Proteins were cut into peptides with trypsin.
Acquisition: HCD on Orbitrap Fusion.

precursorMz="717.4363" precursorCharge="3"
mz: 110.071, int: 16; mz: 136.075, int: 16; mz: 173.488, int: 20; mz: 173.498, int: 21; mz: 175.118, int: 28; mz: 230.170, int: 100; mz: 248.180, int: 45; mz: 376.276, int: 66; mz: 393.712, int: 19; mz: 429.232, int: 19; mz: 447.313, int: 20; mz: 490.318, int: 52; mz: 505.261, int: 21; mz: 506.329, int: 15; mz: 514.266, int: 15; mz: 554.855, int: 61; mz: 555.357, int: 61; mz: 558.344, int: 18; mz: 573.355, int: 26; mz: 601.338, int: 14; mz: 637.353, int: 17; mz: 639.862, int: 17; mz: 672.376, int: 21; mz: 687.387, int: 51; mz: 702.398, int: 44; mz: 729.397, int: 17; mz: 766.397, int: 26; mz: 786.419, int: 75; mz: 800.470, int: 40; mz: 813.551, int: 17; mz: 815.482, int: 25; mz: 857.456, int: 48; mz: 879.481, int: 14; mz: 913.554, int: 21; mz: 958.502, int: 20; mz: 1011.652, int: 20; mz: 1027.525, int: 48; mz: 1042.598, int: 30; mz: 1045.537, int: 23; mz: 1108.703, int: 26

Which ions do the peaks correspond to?
175.118 is y1 +R, 813.551 is y5, 1011.652 is y7 +PT, 506.329 is y7++, 1108.703 is y8 +P, 554.855 is y8++, 558.344 is b3 +[TMT6plex]-TQV, 687.387 is b4 +E, 800.470 is b5 +L, 913.554 is b6 +L, 1042.598 is b7 +E, 230.170 is intact tag, 555.357 is y8++ iso1

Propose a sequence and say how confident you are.
[TMT6plex]-TQVELLEPPTPALK[TMT6plex]R (confidence 99%)
Looks chimeric with: [TMT6plex]-LEEAGGATSVQIEM[Oxidation]NK[TMT6plex] (3+, m/z 717.72): 376.276 is y1, 490.318 is y2, 601.338 is b3, 637.353 is y3, 672.376 is b4, 729.397 is b5, 766.397 is y4, 786.419 is b6, 857.456 is b7, 879.481 is y5, 958.502 is b8, 1045.537 is b9